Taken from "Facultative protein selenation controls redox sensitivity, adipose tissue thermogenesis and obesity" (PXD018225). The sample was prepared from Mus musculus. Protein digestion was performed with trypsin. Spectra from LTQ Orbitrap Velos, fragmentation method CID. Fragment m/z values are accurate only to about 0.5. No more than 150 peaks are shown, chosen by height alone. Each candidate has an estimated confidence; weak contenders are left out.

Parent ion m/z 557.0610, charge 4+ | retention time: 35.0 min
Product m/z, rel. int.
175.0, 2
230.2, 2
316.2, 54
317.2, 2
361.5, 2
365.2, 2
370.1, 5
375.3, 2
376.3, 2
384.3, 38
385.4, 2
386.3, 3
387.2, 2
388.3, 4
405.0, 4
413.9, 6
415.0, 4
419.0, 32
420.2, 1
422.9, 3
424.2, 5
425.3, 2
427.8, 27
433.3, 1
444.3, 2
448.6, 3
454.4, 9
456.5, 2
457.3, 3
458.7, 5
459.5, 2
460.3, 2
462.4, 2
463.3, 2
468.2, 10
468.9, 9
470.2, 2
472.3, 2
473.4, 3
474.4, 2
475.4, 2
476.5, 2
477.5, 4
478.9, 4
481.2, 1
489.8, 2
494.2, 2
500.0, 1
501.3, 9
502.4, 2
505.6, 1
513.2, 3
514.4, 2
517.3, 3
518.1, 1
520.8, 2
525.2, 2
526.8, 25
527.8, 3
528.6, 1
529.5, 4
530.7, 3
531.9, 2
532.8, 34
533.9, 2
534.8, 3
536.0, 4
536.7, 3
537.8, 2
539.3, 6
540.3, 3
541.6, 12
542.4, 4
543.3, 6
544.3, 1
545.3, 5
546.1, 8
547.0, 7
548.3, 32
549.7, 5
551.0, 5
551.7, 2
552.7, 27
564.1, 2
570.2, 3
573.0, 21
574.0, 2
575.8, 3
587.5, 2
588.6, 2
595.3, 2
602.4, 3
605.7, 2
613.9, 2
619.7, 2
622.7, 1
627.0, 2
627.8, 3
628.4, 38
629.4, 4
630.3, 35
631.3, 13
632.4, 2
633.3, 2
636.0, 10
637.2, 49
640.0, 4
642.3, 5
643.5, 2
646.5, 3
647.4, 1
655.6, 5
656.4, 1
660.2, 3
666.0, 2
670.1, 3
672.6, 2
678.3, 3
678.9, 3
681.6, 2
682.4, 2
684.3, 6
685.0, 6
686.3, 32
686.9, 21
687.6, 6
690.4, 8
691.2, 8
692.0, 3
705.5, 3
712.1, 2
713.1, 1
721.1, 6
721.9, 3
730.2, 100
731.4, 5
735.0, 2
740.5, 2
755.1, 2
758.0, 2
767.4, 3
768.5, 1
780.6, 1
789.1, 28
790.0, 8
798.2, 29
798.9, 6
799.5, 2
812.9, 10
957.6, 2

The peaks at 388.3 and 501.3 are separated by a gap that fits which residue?
The gap is 113.0, which matches leucine or isoleucine (L/I), residue mass 113.1.

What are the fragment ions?
| m/z | ion |
|---|---|
| 175.0 | y1+ |
| 316.2 | y3++ |
| 384.3 | b5++ |
| 388.3 | b2+ |
| 427.8 | b6++ |
| 468.2 | b7-H2O++ |
| 501.3 | b3+ |
| 502.4 | b3+ M+1 |
| 541.6 | b8++ |
| 552.7 | precursor-H2O++++ |
| 573.0 | y7++ |
| 630.3 | b4+ |
| 637.2 | y8++ or y14+++ |
| 686.3 | y9++ |
| 730.2 | y10++ |
| 767.4 | b5+ |
| 768.5 | b5+ M+1 |
| 789.1 | b12-H2O++ |
| 798.2 | b12++ |

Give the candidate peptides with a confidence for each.
(+229.16)-SALEHSVQC(+125.05)AVDVK(+229.16)R (prob. 99%)

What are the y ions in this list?
y1, y3, y7, y9 and y10.

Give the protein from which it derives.
Catalase (Cat, P24270), residues 417 to 431.

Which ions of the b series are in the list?
b2, b3, b4, b5, b6, b8 and b12.